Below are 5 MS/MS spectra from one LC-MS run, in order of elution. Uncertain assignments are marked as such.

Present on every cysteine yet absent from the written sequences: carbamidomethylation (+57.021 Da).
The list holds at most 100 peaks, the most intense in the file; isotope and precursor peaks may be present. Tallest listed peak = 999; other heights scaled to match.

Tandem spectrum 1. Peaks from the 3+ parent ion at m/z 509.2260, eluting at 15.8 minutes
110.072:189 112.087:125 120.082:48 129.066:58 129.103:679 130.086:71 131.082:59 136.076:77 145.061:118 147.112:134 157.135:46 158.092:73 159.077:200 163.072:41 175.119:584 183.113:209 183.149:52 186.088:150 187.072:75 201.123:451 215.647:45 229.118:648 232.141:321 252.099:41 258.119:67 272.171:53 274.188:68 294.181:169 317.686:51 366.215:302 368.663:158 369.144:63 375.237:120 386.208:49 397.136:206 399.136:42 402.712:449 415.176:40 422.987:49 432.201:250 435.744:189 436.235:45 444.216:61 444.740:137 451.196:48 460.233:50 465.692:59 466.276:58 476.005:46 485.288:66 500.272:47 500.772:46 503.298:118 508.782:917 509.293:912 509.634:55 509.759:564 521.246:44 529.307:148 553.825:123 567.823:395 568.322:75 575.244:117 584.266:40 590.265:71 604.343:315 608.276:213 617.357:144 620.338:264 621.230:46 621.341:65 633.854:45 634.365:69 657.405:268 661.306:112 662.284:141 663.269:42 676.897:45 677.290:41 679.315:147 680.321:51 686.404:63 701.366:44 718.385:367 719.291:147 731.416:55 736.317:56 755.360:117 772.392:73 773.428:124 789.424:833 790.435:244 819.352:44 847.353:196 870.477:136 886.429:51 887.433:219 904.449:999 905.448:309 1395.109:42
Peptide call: no peptide assigned
Observed mass: 1524.656 Da
Some peaks fit a peptide that may have been co-isolated: IDANTQTVR (2+, m/z 509.27): 175.12 [y1], 229.12 [b2], 274.19 [y2], 375.24 [y3], 503.30 [y4], 604.34 [y5], 718.39 [y6], 789.42 [y7], 904.45 [y8]

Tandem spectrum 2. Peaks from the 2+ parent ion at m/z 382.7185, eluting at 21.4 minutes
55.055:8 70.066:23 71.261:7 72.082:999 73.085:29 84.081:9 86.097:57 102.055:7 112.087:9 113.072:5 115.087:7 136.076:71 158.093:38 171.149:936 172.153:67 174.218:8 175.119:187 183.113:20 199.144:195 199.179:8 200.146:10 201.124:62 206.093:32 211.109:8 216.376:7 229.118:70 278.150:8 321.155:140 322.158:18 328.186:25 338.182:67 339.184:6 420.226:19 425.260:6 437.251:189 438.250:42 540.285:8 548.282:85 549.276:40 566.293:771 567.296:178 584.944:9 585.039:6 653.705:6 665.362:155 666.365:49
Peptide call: unassigned
Observed mass: 763.422 Da

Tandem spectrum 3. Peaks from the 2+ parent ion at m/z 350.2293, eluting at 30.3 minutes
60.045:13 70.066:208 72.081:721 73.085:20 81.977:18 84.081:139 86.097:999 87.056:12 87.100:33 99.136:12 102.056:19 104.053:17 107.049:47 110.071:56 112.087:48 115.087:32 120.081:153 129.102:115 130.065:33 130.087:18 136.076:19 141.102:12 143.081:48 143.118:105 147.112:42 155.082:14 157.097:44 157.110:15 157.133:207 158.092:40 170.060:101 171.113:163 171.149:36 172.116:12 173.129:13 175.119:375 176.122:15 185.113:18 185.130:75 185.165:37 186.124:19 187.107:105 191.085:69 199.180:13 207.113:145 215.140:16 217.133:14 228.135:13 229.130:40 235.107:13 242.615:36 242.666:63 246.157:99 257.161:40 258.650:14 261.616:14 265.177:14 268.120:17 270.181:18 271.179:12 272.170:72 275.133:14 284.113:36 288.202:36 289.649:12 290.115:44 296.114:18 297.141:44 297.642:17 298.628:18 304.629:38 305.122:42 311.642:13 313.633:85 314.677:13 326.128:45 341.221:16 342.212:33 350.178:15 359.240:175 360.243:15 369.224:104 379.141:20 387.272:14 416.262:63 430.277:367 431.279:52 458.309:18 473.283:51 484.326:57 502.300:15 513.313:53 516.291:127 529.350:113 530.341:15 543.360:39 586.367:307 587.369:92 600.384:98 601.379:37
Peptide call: LGVALAR
Posterior probability: 70%
Other contenders: IGVALAR (prob. 10%); other (prob. 20%)
Observed mass: 698.444 Da
Annotated peaks for the first candidate: 86.10 [immonium L/I], 72.08 [immonium V], 175.12 [y1], 430.28 [y4], 586.37 [y6], 157.13 [internal-AL-CO], 359.24 [y3], 171.11 [b2], 129.10 [internal-GV-CO], 529.35 [y5], 143.12 [a2], 246.16 [y2], 587.37 [y6 isotope], 185.13 [internal-AL], 431.28 [y4 isotope], 112.09 [immonium R-NH3], 157.10 [internal-GV], 158.09 [y1-NH3], 229.13 [y2-NH3], 342.21 [y3-NH3], 87.10 [immonium L/I isotope], 73.09 [immonium V isotope], 270.18 [b3], 341.22 [b4], 157.11 [y1-H2O], 360.24 [y3 isotope], 176.12 [y1 isotope], 265.18 [y5++], 228.14 [internal-GVA], 172.12 [b2 isotope]

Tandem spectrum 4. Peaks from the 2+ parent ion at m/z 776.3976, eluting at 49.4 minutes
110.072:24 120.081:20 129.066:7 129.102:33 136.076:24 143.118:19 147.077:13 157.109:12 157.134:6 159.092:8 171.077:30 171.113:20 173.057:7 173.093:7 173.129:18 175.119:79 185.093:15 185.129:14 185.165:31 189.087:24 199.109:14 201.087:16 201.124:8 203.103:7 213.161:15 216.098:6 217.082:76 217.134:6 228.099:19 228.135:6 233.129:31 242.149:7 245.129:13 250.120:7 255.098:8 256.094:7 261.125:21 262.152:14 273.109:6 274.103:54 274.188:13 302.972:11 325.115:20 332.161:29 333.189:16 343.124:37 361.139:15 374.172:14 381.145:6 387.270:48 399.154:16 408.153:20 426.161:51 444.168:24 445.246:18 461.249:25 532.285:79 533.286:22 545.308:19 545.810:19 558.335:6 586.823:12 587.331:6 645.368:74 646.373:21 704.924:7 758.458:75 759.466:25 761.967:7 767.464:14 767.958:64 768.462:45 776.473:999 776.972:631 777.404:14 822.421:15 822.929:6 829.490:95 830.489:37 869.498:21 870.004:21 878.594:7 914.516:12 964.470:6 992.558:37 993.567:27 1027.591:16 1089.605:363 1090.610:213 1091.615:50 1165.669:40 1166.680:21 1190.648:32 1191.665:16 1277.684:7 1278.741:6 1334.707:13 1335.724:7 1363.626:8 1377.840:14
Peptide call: no confident match
Observed mass: 1550.781 Da

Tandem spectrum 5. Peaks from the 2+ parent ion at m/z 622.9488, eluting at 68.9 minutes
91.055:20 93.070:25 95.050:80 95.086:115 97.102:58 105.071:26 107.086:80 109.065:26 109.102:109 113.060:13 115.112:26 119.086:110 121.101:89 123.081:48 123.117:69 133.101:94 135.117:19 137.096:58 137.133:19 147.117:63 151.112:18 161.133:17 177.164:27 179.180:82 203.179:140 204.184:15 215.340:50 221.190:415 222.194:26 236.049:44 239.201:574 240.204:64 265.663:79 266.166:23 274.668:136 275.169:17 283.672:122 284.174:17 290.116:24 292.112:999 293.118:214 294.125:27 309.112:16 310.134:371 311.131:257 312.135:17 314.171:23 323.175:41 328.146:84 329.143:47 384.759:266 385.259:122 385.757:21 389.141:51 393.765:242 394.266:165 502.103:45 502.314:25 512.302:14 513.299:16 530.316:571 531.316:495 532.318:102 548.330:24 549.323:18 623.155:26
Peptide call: unknown
Observed mass: 1243.883 Da

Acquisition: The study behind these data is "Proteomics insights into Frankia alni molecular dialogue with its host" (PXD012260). organism=Frankia alni ACN14a. Recorded for this sample: strain: ACN14a. Proteins were cut into peptides with trypsin. Analysis was carried out on Q Exactive.